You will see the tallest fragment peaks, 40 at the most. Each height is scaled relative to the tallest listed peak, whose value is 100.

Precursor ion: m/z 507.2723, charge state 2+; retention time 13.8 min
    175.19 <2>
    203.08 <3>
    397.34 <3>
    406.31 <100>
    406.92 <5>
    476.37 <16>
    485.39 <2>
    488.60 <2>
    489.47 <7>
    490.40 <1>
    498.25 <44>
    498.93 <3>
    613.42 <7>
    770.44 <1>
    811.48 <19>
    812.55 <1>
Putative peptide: TTPTPQVNR, 0.98
Mods: none | Formula: C42H72N14O15 | Theoretical neutral mass: 1012.5302 Da | Mass error: -0.1 ppm | Observed mass: 1012.530 Da
Explained peaks: 203.08 b2, 397.34 y7-H2O 2+, 406.31 y7 2+, 613.42 y5, 811.48 y7, 812.55 y7 iso1

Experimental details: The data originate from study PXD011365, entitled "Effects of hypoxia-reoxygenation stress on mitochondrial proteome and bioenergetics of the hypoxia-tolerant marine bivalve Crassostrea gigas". The sample under study is from Magallana gigas. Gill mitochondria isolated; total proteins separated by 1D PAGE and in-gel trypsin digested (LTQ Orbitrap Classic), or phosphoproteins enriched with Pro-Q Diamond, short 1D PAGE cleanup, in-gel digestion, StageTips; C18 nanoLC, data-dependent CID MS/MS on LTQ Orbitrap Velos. Experimental condition: material: gill mitochondria. The peptides come from proteins digested with trypsin. Fragmentation method: CID. MS2 resolution: low (0.5 m/z tolerance).